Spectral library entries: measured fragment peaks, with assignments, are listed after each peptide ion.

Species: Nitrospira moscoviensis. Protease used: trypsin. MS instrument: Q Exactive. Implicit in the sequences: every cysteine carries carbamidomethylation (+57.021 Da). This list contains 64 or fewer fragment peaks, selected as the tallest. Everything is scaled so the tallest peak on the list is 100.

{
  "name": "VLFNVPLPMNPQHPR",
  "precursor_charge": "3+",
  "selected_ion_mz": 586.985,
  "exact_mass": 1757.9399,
  "peaks": [[285.154,100],[172.071,95],[887.533,87],[185.164,83,"a2"],[262.117,81],[740.466,69],[976.472,67,"y8"],[634.336,66,"y5"],[183.149,59],[488.742,55,"y8²⁺"],[301.185,50],[213.159,45,"b2"],[1186.607,41,"y10"],[400.253,40],[272.171,40,"y2"],[748.376,39,"y6"],[343.141,39,"int. PMN"],[741.459,37],[211.143,28],[268.129,26],[144.076,26],[175.118,25,"y1"],[229.100,25],[612.410,25],[879.422,22,"y7"],[267.145,21],[499.326,20],[226.118,19],[244.166,19],[186.123,18],[136.075,18],[201.105,17],[361.185,16,"int. FNV"],[375.202,15,"int. LFN"],[153.102,15],[374.696,15,"y6²⁺"],[214.119,14],[474.268,14,"b4"],[409.232,13,"y3"],[749.390,12],[341.218,12],[245.092,12],[593.810,12,"y10²⁺"],[836.173,12],[147.112,11],[234.124,11],[197.128,10],[683.442,10],[242.149,10],[964.016,10],[240.133,10],[1649.351,10],[301.036,10],[316.161,10],[129.101,9],[389.217,9],[209.056,8],[127.050,8],[199.144,8],[127.086,8],[325.156,8],[199.107,7],[262.139,7],[126.976,6]]
}
Certainty: firm

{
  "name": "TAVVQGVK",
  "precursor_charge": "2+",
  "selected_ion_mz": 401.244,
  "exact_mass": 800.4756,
  "peaks": [[86.097,100],[145.096,63,"a2"],[175.118,49],[72.081,44,"imm V"],[173.091,29,"b2"],[199.180,28],[74.060,28,"a1"],[70.066,25],[225.042,23],[239.094,23],[574.293,21],[101.071,18,"imm Q"],[84.081,15,"imm K-NH3"],[295.102,15],[522.310,15],[629.393,13,"y6"],[530.328,13,"y5"],[147.112,13,"y1"],[114.091,13],[129.102,12,"y1-H2O"],[84.045,12,"imm Q-NH3"],[158.092,10],[303.201,10,"y3"],[261.659,9],[336.710,9],[182.092,9],[446.233,9],[167.055,8],[317.193,7],[130.086,7,"y1-NH3"],[384.221,7,"int. VVQG"],[414.232,7,"y4-NH3"],[285.155,6,"int. VQG"],[418.992,6],[278.645,6],[516.310,6],[431.260,6,"y4"],[72.518,6],[171.149,6],[91.058,6],[227.174,6],[392.224,6],[72.523,6],[367.069,6],[110.072,6],[112.087,5],[143.117,5],[154.097,5],[313.114,5],[115.086,5],[246.154,5],[56.050,5],[102.055,4],[299.060,4],[72.527,4],[246.179,4,"y2"],[288.202,4],[227.021,4],[413.248,4,"y4-H2O"],[700.430,4,"y7"],[272.169,4],[221.084,4],[155.081,4,"b2-H2O"],[557.271,4]]
}
Certainty: firm

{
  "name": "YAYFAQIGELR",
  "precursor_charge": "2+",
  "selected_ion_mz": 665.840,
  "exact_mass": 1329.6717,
  "peaks": [[136.075,100,"imm Y"],[235.106,44,"b2"],[207.112,41,"a2"],[933.509,30,"y8"],[786.443,27,"y7"],[120.080,25,"imm F"],[175.118,21,"y1"],[110.071,18],[288.202,17,"y2"],[129.102,15],[587.348,13,"y5"],[715.401,13,"y6"],[283.143,13,"int. YF-CO"],[787.435,12],[474.262,11,"y4"],[1096.549,10],[159.091,9],[398.168,8,"b3"],[147.113,6],[382.173,6,"int. AYF"],[104.053,6],[1371.998,6],[270.180,6],[301.019,5],[171.112,5,"int. IG"],[353.149,5],[101.071,5,"imm Q"],[219.111,5,"int. FA"],[311.136,5,"int. YF"],[209.051,5],[300.153,4,"int. IGE"],[204.134,4],[153.593,4],[466.706,4],[130.065,4],[268.167,4],[92.913,4],[215.139,4],[117.591,4],[698.385,4,"y6-NH3"],[968.811,4],[259.057,4],[111.969,4],[337.152,3],[102.056,3,"imm E"]]
}
Certainty: firm

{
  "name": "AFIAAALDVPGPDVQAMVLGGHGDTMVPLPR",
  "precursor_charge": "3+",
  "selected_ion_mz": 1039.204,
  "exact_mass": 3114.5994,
  "peaks": [[1122.561,100,"y10"],[1236.606,66,"y12"],[482.307,59,"y4"],[1349.694,53,"y13"],[545.305,49,"b6"],[332.195,43,"b3"],[813.462,37,"y7"],[367.160,36,"int. PGPD"],[1448.764,33,"y14"],[474.269,32,"b5"],[219.112,28,"b2"],[1650.835,27,"y16"],[432.221,26],[466.228,25,"int. PGPDV"],[361.186,24],[403.232,24,"b4"],[985.507,22,"y9"],[1579.804,21,"y15"],[1778.888,20,"y17"],[796.363,20],[429.248,19],[1179.592,19,"y11"],[272.171,18,"y2"],[895.428,17],[358.209,16],[594.283,16,"int. PGPDVQ"],[438.233,16],[1762.843,15],[446.274,15,"a5"],[300.154,14,"int. ALD"],[214.118,14,"int. AAA"],[665.320,14],[1008.516,14],[658.390,13,"b7"],[327.201,13,"int. IAAA"],[720.363,13],[517.309,12,"a6"],[333.191,12],[442.224,12],[398.240,12],[773.421,12,"b8"],[321.155,12],[581.375,11,"y5"],[500.287,11],[1763.822,10],[256.165,10,"int. IAA"],[688.368,10],[349.150,9],[1045.529,9,"y20²⁺"],[285.155,9],[353.218,9],[245.127,9],[1113.558,9,"y22-H2O²⁺"],[270.107,8,"int. GPD"],[290.149,8],[759.399,8],[1172.102,8,"y23²⁺"],[371.192,8,"int. AALD"],[1877.946,8,"y18"],[448.217,8],[867.443,8],[312.155,7,"int. DVP"],[1074.044,7,"y21²⁺"],[1431.674,7]]
}
Certainty: firm